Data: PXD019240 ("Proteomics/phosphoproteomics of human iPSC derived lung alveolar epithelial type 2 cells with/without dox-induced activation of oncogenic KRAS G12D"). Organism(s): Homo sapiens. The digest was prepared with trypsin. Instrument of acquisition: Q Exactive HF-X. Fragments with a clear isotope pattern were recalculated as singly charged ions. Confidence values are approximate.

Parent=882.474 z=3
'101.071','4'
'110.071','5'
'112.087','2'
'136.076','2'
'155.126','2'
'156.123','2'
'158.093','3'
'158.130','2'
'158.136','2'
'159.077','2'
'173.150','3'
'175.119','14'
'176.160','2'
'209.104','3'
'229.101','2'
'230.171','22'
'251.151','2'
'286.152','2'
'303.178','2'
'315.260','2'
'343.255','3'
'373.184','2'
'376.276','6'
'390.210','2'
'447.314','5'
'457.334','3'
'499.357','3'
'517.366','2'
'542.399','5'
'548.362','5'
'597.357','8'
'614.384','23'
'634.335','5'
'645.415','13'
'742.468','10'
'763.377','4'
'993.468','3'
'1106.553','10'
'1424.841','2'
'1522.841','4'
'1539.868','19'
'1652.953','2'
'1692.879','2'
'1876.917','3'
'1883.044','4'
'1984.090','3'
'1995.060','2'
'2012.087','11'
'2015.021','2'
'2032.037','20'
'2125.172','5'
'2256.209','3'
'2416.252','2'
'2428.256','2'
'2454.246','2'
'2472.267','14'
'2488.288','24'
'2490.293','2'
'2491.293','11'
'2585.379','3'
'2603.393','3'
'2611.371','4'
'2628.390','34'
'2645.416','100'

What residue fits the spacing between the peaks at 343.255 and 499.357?
The gap comes to 156.102. The residue that fits is arginine (R), residue mass 156.101.

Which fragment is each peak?
2645.416  p
614.384  b3
230.171  tag ion
2032.037  y17
1539.868  b10
175.119  y1
2012.087  b14
1106.553  y10
597.357  b3-NH3
634.335  y6
2125.172  b15
1883.044  b13
101.071  imm Q
1522.841  b10-NH3
763.377  y7
1984.090  a14
499.357  b2
158.093  y1-NH3
993.468  y9
343.255  b1
2256.209  b16
2015.021  y17-NH3
1692.879  y14
390.210  y4
315.260  a1
373.184  y4-NH3
1995.060  b14-NH3
112.087  imm R-NH3
286.152  y3-NH3
1424.841  b9
303.178  y3
1652.953  b11

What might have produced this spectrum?
[TMT6plex]-IRDPNQGGK[TMT6plex]DITEEIMSGAR
Estimated probability: 99%
Lower-ranked matches: none

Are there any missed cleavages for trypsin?
Yes, 2; the enzyme did not cut after R2 and K9.

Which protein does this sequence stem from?
Eukaryotic translation initiation factor 4 gamma 1 (EIF4G1, Q04637), residues 182 to 201.

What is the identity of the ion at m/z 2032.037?
Ion y17 is the peak at m/z 2032.037: the last 17 residues (PNQGGKDITEEIMSGAR), charge 1+.